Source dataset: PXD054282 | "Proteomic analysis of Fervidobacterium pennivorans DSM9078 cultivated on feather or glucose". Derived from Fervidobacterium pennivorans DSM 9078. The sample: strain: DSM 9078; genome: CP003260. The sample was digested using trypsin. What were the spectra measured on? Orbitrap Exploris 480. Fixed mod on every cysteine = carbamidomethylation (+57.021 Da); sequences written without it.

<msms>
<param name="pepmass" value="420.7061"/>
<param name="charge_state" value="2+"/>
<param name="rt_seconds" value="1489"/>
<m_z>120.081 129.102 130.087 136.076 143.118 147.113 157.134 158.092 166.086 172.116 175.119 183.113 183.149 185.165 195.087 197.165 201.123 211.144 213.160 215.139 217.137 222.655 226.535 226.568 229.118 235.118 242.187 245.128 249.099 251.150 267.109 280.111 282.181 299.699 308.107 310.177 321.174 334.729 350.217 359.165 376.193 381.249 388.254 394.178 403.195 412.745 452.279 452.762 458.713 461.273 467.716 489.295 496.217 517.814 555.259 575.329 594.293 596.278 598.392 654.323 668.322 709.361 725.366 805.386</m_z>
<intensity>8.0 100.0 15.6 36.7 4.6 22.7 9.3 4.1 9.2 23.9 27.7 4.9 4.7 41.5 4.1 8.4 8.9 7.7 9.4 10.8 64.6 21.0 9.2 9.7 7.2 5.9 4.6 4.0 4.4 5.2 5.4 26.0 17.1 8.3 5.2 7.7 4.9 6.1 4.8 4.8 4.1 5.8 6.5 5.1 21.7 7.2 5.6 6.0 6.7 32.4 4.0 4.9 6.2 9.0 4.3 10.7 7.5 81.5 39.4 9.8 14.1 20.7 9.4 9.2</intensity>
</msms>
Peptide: MIGYNSR, 95%
Theoretical neutral mass: 839.3960 Da
Precursor error: +2.0 ppm
Source protein: PLP-dependent enzyme possibly involved in cell wall biogenesis (Ferpe_0596, H9UB33)
Position in protein: 228-234
Specificity: one end was not made by the enzyme
Ions assigned:
Y immonium	136.076
y1-NH3	158.092
y1	175.119
a2	217.137
b2	245.128
y3-NH3	359.165
y3	376.193
y5	596.278
y6	709.361